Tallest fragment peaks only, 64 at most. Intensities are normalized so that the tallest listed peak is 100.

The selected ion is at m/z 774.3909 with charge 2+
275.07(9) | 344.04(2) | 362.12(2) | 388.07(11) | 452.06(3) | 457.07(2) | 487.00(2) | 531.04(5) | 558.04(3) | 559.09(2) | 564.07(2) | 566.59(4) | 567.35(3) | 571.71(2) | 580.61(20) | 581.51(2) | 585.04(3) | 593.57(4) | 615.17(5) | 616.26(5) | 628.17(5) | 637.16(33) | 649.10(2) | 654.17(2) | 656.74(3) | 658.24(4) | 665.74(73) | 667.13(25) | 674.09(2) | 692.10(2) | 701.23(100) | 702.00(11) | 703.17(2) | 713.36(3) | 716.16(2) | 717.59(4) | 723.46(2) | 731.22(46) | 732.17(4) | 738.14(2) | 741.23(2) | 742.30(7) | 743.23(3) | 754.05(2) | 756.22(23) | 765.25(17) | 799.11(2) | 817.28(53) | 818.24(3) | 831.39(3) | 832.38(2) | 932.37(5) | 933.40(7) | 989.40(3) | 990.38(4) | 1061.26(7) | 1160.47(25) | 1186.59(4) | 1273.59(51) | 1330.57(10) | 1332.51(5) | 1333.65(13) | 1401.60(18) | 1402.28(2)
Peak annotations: y(3) at 275.07 | y(4) at 388.07 | b(1) at 452.06 | b(3) at 654.17 | y(7)-H2O at 713.36 | y(7) at 731.22 | y(7) 13C at 732.17 | p-H2O(2+) at 765.25 | b(4) at 817.28 | b(4) 13C at 818.24 | b(6) at 1061.26 | b(7) at 1160.47 | b(8) at 1273.59 | b(9) at 1330.57 | b(10) at 1401.60
First choice: (+304.21)-FDSYPM(+15.99)VLGAQ
Match probability: 98%
PTMs: a TMTpro tag on the N-terminus and oxidation on M6
Elemental formula: C64[13C]7H107N13[15N]2O21S
Error: +0.7 ppm
Share of listed intensity explained: 38%
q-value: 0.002
Taxon: Homo sapiens

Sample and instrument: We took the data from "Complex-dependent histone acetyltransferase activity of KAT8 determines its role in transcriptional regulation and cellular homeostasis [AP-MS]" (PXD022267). Taxonomy: Homo sapiens. Sample details: strain: THP-1; material: cells, anti-FLAG immunoprecipitate; treatment: anti-FLAG pull-down; mixed bait: parental, FLAG-KANSL2, FLAG-KANSL3, FLAG-KAT8. Digestion was done with trypsin. Spectra were acquired by CID fragmentation; the instrument was Orbitrap Fusion Lumos. MS2 resolution: low (0.5 m/z tolerance).